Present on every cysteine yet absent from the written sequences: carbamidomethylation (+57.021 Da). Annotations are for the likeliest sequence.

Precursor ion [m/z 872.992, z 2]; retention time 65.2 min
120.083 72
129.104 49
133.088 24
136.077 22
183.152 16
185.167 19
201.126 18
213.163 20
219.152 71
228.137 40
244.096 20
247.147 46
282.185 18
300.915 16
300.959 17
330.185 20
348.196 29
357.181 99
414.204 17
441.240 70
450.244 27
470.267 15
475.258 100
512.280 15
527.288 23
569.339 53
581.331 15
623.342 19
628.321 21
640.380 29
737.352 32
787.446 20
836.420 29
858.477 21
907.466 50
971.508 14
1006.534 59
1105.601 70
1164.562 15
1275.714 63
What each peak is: 120.083 (Imm-F) | 129.104 (y1-18) | 185.167 (int IV-28) | 213.163 (int IV) | 219.152 (int VF-28) | 228.137 (b2) | 244.096 (int NE) | 247.147 (int VF) | 357.181 (b3) | 414.204 (int NEIG) | 470.267 (b4) | 475.258 (y5) | 527.288 (b5) | 623.342 (b6-17) | 640.380 (b6) | 737.352 (y7) | 836.420 (y8) | 907.466 (y9) | 1006.534 (y10) | 1105.601 (y11) | 1275.714 (y13)
Peptide candidates:
1) INEIGIVVAVFDPSGSK (0.99)
Monoisotopic mass: 1743.9407 Da
Matched intensity: 68%
Protein match: Signal transduction histidine-protein kinase ArlS (RAK27_06565, A0AAW9JXS8)
Position in protein: 118-134
Taxon: Carnobacterium maltaromaticum
Observed mass: 1743.969 Da

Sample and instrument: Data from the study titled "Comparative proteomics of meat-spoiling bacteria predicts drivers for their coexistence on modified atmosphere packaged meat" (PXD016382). Sample conditions: material: bacterial cells; medium: meat simulation medium; time: exponential growth phase. The peptides result from digestion with trypsin. Run on Q Exactive HF-X, fragmented with HCD.